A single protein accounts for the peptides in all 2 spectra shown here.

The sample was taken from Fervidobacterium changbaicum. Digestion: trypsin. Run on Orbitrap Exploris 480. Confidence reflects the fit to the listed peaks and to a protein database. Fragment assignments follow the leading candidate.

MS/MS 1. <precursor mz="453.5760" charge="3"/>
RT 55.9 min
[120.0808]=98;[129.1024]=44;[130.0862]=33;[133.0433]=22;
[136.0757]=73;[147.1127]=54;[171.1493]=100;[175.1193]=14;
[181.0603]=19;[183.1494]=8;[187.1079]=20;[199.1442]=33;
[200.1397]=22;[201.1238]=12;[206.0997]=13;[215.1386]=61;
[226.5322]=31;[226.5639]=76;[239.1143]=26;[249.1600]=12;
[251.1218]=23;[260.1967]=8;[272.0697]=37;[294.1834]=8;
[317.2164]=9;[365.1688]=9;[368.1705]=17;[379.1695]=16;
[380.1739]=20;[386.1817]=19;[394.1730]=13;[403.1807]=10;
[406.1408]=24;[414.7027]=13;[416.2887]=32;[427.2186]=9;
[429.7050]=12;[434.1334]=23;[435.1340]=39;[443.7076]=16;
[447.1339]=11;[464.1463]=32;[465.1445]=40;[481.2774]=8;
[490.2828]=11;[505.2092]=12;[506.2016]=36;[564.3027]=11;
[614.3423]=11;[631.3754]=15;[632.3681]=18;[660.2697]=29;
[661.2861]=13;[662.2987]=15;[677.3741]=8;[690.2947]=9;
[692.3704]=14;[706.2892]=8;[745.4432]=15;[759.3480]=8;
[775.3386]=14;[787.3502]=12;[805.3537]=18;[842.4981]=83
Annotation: imm F 120.0808, y1-H2O 129.1024, y1-NH3 130.0862, y1 147.1127, a2 251.1218, y2 260.1967, y3 317.2164, internal FTH-H2O 368.1705, internal FTH 386.1817, b7++ 414.7027, y4 416.2887, internal PLTD 427.2186, y9-H2O++ 481.2774, y9++ 490.2828, y11++ 614.3423, y6 632.3681, y7 745.4432, y8 842.4981
Proposed peptides:
- MFTHPLTDVGIK | 99%

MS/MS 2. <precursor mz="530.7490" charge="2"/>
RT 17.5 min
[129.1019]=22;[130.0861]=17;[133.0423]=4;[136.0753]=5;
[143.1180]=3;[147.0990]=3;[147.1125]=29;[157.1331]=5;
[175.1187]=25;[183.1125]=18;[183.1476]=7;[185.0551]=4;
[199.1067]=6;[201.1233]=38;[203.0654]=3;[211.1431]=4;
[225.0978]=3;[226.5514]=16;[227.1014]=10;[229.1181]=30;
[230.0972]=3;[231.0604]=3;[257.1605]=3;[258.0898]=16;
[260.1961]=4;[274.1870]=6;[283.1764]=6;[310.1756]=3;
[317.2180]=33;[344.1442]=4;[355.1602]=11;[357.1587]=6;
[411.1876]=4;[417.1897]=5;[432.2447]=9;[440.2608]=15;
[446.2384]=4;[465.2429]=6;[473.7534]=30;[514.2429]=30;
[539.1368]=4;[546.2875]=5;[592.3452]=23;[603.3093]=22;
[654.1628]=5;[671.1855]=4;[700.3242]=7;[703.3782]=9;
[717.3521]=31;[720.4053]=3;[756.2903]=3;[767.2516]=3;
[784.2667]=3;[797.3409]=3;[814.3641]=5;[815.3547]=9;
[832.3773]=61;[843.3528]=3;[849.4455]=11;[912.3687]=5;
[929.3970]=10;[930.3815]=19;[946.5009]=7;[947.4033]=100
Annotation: y1-H2O 129.1019, y1-NH3 130.0861, y1 147.1125, a2 201.1233, internal DD-CO 203.0654, b2 229.1181, internal DD 231.0604, y2 260.1961, y3 317.2180, b3 344.1442, y4 432.2447, y5 546.2875, y6 603.3093, y7-NH3 700.3242, y7 717.3521, b8-NH3 784.2667, y8-H2O 814.3641, y8-NH3 815.3547, y8 832.3773, y9-H2O 929.3970, y9-NH3 930.3815, y9 947.4033
Proposed peptides:
- IDDNGNDGIK | 99%

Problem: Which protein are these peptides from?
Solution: Probable transaldolase (fsa, A0ABX5QTA1).

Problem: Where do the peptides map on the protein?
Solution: IDDNGNDGIK (133-142), MFTHPLTDVGIK (192-203).

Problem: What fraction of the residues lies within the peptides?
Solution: Of the 217 residues in the protein, the peptides cover 22, or 10%.